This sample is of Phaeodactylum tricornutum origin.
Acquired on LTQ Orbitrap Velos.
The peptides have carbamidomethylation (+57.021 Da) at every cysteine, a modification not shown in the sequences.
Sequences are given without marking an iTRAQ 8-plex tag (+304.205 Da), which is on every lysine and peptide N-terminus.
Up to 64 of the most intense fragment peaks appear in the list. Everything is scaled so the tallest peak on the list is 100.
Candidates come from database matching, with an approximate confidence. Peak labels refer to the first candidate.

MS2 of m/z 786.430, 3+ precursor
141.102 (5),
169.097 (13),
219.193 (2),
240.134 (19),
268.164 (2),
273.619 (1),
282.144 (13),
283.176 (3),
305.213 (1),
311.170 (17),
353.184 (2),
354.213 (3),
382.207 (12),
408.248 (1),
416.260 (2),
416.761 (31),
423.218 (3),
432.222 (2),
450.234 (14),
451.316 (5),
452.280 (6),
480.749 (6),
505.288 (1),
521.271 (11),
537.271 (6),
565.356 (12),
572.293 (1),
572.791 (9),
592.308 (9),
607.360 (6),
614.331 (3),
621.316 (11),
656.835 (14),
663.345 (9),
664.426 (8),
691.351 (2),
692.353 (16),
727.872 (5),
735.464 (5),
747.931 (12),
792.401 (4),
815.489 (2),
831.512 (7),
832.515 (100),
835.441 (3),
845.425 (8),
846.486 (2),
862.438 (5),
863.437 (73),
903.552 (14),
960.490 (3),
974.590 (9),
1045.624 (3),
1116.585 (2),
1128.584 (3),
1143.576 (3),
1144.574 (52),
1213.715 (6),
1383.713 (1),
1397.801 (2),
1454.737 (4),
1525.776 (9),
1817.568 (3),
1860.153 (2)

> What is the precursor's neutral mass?
Evaluating 3 × (m/z − 1.00728) gives 2356.268 Da.

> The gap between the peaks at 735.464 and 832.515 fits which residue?
The separation is 97.051, consistent with proline (P) at residue mass 97.053.

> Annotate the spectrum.
| m/z | ion |
|---|---|
| 141.102 | int(AP-CO) |
| 169.097 | int(AP) |
| 240.134 | int(APA) |
| 268.164 | int(PAV) |
| 282.144 | int(APP[+15.9949]) |
| 305.213 | intact tag |
| 311.170 | int(APAA) |
| 353.184 | int(APP[+15.9949]A) |
| 382.207 | int(PAVN) |
| 408.248 | y5-NH3 2+ |
| 416.761 | y5 2+ |
| 450.234 | int(PP[+15.9949]APA) |
| 451.316 | y1 |
| 452.280 | y6 2+ |
| 505.288 | b2 |
| 521.271 | int(PP[+15.9949]APAA) |
| 565.356 | y2 |
| 607.360 | y10 2+ |
| 664.426 | y3 |
| 691.351 | b4 |
| 735.464 | y4 |
| 747.931 | y13 2+ |
| 792.401 | b5 |
| 815.489 | y5-NH3 |
| 832.515 | y5 |
| 835.441 | a6 |
| 845.425 | b6-H2O |
| 863.437 | b6 |
| 903.552 | y6 |
| 960.490 | b7 |
| 974.590 | y7 |
| 1045.624 | y8 |
| 1116.585 | a9 |
| 1144.574 | b9 |
| 1213.715 | y10 |
| 1397.801 | y12 |
| 1454.737 | b13 |
| 1525.776 | b14 |

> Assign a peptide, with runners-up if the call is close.
AEGETAPP[+15.9949]APAAAAPAVNK, high